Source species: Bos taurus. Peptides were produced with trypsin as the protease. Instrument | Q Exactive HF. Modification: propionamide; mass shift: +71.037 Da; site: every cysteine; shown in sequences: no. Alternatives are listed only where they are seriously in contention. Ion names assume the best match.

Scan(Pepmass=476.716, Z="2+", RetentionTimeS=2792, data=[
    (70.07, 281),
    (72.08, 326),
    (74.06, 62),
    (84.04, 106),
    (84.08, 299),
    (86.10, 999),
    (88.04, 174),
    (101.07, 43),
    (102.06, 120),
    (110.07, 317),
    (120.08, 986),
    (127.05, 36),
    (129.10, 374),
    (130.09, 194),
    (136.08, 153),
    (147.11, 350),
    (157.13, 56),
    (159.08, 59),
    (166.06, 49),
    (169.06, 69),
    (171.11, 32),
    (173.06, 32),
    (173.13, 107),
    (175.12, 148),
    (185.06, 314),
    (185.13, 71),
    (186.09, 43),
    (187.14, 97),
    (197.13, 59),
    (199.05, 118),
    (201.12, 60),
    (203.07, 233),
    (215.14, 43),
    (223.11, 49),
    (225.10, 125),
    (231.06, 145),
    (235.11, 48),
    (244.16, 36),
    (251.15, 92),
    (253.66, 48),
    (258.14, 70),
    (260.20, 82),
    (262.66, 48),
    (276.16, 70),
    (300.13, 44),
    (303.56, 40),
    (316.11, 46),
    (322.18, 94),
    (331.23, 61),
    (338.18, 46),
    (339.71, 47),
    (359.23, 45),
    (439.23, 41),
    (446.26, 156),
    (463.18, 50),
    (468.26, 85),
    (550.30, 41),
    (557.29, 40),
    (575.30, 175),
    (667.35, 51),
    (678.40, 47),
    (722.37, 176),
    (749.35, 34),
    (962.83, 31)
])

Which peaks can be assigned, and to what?
Imm-E-18 (84.04) | Imm-K-17 (84.08) | Imm-L/I (86.10) | a1 (88.04) | Imm-E (102.06) | Imm-F (120.08) | y1-18 (129.10) | y1-17 (130.09) | y1 (147.11) | int. AL-28 (157.13) | int. AL (185.13) | a2 (203.07) | b2 (231.06) | y2 (260.20) | y3 (331.23) | y4 (446.26) | int. FEDA (463.18) | y5-18 (557.29) | y5 (575.30) | y6 (722.37)

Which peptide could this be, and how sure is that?
DDFEDALK (secure, 99%)

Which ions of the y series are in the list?
y1, y2, y3, y4, y5 and y6.

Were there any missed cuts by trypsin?
Missed cleavages: none.

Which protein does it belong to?
UDP-glucuronosyltransferase (LOC100138004, E1BBB3), residues 87 to 94.